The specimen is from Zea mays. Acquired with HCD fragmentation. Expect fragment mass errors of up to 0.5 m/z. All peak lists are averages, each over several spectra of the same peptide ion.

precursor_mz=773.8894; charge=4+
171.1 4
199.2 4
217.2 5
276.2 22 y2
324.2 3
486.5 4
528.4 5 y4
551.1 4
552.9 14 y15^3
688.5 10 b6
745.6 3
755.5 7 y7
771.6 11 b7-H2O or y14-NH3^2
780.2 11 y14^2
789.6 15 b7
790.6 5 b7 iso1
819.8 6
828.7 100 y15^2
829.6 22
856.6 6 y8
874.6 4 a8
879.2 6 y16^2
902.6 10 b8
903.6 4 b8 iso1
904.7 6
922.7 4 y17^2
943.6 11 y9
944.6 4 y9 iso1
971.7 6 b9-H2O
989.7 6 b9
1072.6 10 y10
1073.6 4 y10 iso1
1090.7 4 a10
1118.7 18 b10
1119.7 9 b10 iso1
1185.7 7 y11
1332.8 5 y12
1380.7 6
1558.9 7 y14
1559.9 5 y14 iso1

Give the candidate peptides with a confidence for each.
FRVTALTLSEMSTPPEFLESTGGLHDTR
Assignment confidence: secure

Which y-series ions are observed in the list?
y2, y4, y7, y8, y9, y10, y11, y12, y14, y15, y16 and y17.

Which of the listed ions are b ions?
b6, b7, b8, b9 and b10.

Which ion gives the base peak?
The identity of the m/z 828.7 peak is y15^2: the last 15 residues (PPEFLESTGGLHDTR), charge 2+.

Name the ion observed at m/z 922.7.
The ion observed at m/z 922.7 is y17^2. It represents the last 17 residues (STPPEFLESTGGLHDTR), charge 2+.